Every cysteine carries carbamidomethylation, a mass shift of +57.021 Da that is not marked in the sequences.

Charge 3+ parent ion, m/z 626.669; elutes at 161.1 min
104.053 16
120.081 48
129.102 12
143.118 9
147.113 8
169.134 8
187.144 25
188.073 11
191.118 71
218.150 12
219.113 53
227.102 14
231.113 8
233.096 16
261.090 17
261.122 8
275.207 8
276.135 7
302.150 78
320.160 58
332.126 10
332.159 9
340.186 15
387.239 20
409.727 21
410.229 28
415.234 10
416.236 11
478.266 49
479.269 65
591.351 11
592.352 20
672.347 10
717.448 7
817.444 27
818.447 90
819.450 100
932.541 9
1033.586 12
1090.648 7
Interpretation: MEAVLDEPYILLTDKK
Confidence: 0.90
Mods: none | Molecular formula: C85H140N18O27S | Calculated mass: 1876.9856 Da | Intensity explained: 10% | Backbone bonds with an ion: 6 of 15 | Observed mass: 1876.985 Da
Ion assignments: 104.053: immonium M; 129.102: y1-H2O; 147.113: y1; 233.096: a2; 261.090: b2; 275.207: y2; 332.126: b3; 717.448: y6; 1090.648: y9
Likely interfering peptide: AFTLPELPYAK/2 at m/z 625.34, with 218.150: y2; 219.113: b2; 320.160: b3; 478.266: y4; 591.351: y5; 817.444: y7

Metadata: Sample conditions: organism: cyanobacterial consortium (Candidatus Phormidium alkaliphilum with heterotrophic bacteria); material: cell pellet; treatment: 13C-bicarbonate (2% 13C); setting: stirred photobioreactor, 16:8 h light:dark. Protein digestion was performed with trypsin. Fragmentation was carried out by HCD, with Q Exactive as the instrument.